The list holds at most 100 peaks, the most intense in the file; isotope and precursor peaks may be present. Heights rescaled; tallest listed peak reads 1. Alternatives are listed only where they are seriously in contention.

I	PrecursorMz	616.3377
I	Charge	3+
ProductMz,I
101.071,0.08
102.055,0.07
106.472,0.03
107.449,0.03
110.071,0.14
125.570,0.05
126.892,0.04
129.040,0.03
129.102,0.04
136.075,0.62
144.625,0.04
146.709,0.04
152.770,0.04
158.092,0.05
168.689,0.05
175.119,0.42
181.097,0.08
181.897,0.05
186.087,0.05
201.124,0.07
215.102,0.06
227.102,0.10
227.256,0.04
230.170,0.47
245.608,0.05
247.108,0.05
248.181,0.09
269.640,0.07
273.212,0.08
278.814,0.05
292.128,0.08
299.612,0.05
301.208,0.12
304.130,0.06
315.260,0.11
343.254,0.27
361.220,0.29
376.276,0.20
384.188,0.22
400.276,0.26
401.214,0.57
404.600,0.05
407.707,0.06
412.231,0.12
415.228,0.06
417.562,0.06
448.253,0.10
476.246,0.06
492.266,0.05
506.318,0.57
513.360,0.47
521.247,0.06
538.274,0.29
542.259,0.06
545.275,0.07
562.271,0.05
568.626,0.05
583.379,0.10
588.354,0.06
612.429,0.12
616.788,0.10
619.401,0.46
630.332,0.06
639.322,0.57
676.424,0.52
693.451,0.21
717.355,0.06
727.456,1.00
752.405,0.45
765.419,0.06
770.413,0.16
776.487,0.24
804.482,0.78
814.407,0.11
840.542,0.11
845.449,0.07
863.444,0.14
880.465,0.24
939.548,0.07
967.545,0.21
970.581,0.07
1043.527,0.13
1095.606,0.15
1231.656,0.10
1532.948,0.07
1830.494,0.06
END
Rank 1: [TMT6plex]-LYLGQYQLTHPER
Estimated confidence: 99%
Alternatives: none
Chemical formula: C82[13C]4H132N21[15N]O23 | Calculated mass: 1845.9940 Da | Precursor error: -1.5 ppm | Share of listed intensity explained: 59% | Cleavages seen: 11 of 12 | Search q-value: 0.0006 | Neutral mass: 1845.991 Da | Order not fixed by the main ion series: P11-E12
Marked peaks: 101.071 imm. Q, 102.055 imm. E, 110.071 imm. H, 136.075 imm. Y, 158.092 y_1-NH3+, 175.119 y_1+, 186.087 internal GQ, 227.102 internal PE, 230.170 tag ion, 269.640 y_4++, 292.128 internal QY, 315.260 a_1+, 343.254 b_1+, 384.188 y_3-NH3+, 401.214 y_3+, 506.318 b_2+, 521.247 y_4-NH3+, 538.274 y_4+, 619.401 b_3+, 639.322 y_5+, 676.424 b_4+, 752.405 y_6+, 776.487 a_5+, 804.482 b_5+, 863.444 y_7-NH3+, 880.465 y_7+, 939.548 a_6+, 967.545 b_6+, 1043.527 y_8+, 1095.606 b_7+

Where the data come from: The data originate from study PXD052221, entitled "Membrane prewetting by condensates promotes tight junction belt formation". Material from Canis lupus familiaris was analysed. Experimental condition: strain: MDCK-II. Digest: trypsin. The instrument in this experiment was Orbitrap Fusion Lumos.